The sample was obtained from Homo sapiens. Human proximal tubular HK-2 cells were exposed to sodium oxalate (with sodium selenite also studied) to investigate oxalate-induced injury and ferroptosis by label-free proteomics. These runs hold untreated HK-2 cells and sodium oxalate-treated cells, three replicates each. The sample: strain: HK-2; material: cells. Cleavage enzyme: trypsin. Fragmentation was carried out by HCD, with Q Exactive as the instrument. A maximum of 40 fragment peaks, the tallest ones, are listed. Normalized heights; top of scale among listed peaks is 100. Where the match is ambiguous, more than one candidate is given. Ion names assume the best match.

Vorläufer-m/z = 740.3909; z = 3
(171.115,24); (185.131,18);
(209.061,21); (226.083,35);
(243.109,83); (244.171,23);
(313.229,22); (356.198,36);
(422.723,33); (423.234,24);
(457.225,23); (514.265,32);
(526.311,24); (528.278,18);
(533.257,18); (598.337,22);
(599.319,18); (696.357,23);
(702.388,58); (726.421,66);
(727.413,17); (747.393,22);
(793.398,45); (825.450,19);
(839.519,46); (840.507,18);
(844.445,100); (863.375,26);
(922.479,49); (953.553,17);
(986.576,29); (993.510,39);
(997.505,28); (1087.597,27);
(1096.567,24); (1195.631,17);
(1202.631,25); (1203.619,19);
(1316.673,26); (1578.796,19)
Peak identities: y6 = 726.421, y8 +FL = 986.576, y9 +T = 1087.597, y10 +D = 1202.631, y11 +N = 1316.673, y13 +DF = 1578.796, b2 +NQ = 243.109, b3 +I = 356.198, b5 +AT = 528.278, b2-NH3 = 226.083
What it could be:
- NQIATLDFNDTFLSIEHLK (0.99)
Molecular formula: C100H155N25O32 | Calculated mass: 2218.1270 Da | Precursor mass error: +10.7 ppm | Share of listed intensity explained: 30% | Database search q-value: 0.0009 | Measured neutral mass: 2218.151 Da | Cleavage: one end was not made by the enzyme